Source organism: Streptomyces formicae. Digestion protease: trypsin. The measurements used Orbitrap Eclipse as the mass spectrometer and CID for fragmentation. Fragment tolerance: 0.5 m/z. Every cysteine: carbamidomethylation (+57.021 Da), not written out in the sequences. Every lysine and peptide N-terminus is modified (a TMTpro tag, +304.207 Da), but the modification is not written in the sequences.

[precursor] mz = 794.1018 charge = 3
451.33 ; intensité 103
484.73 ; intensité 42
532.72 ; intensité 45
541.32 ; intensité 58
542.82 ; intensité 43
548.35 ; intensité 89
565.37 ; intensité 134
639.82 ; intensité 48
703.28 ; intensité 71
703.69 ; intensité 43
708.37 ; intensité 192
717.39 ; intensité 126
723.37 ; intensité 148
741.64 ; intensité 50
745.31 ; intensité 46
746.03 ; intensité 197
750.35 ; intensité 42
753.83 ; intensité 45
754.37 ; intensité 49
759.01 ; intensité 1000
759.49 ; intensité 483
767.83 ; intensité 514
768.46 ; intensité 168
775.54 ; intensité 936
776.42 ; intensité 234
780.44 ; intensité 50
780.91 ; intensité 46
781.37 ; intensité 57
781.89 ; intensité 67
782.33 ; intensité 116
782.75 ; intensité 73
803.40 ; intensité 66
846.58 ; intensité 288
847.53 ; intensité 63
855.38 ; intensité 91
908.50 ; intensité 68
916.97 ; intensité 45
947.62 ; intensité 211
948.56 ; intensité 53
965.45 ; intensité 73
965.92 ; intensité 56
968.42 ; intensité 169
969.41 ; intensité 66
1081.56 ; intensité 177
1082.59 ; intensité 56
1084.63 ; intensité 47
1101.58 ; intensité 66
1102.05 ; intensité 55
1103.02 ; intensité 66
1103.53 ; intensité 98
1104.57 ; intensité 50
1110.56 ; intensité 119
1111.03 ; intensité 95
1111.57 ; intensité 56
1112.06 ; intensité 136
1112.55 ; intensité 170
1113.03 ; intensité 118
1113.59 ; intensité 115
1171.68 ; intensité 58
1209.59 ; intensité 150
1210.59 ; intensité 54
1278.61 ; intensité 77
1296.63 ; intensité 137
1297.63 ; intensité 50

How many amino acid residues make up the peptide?
16 amino acid residues.

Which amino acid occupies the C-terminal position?
Residue: lysine (K).

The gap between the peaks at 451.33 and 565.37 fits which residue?
A difference of 114.04 is observed; it matches asparagine (N), residue mass 114.04.

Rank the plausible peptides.
GADCFLIQSHTAPINK
Assignment confidence: almost certain

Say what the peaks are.
451.33 y1 | 542.82 y7 2+ | 548.35 b3 | 565.37 y2 | 639.82 b9-H2O 2+ | 708.37 b4 | 717.39 b10 2+ | 759.01 b11-H2O 2+ | 767.83 b11 2+ | 775.54 y4 | 776.42 y4 M+1 | 803.40 b12 2+ | 846.58 y5 | 847.53 y5 M+1 | 855.38 b5 | 916.97 y13 2+ | 947.62 y6 | 948.56 y6 M+1 | 968.42 b6 | 969.41 b6 M+1 | 1081.56 b7 | 1082.59 b7 M+1 | 1084.63 y7 | 1171.68 y8 | 1209.59 b8 | 1210.59 b8 M+1 | 1278.61 b9-H2O | 1296.63 b9 | 1297.63 b9 M+1

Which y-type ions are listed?
y1, y2, y4, y5, y6, y7, y8 and y13.

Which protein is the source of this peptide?
Ribose-phosphate pyrophosphokinase (prs, A0A291QA31), residues 58 to 73.

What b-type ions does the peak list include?
b3, b4, b5, b6, b7, b8, b9, b10, b11 and b12.